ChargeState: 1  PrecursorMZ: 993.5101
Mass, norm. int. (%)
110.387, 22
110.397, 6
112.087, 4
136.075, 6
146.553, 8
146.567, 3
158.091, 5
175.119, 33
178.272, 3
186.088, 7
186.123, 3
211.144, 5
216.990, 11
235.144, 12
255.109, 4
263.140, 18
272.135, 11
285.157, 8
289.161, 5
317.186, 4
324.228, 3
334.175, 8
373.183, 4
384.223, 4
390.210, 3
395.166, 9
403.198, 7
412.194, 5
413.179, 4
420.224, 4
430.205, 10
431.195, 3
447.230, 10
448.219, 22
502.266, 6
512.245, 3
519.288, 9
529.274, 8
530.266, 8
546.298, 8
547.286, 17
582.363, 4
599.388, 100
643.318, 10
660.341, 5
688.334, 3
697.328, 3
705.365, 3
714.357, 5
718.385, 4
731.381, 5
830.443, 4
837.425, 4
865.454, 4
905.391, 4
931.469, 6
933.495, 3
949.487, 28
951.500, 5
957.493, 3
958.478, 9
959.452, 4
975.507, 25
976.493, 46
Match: YVANVGTNR, 99%
PTMs: none
Molecular formula: C42H68N14O14
Calculated monoisotopic mass: 992.5039 Da
Mass error: -1.1 ppm
Explained intensity: 51%
Species: Homo sapiens
Neutral mass: 992.503 Da
Assigned peaks: imm R-NH3 at 112.087 | imm Y at 136.075 | int(AN-CO) at 158.091 | y1 at 175.119 | int(AN) at 186.088 | a2 at 235.144 | b2 at 263.140 | int(VAN) at 285.157 | y2 at 289.161 | b3 at 334.175 | int(VANV) at 384.223 | y3 at 390.210 | a4 at 420.224 | b4-H2O at 430.205 | b4-NH3 at 431.195 | y4 at 447.230 | b4 at 448.219 | a5 at 519.288 | b5-H2O at 529.274 | b5-NH3 at 530.266 | y5 at 546.298 | b5 at 547.286 | y6-NH3 at 643.318 | y6 at 660.341 | b7-NH3 at 688.334 | b7 at 705.365 | y7-NH3 at 714.357 | y7 at 731.381 | y8 at 830.443 | parent-H2O at 975.507 | parent-NH3 at 976.493

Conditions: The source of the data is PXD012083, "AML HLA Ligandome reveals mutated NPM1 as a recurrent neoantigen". The sample is from Homo sapiens. The sample: clinical group: acute myeloid leukemia; extract: HLA-bound peptides (immunoprecipitation). The samples were not digested with a protease. Peptide fragmentation: HCD.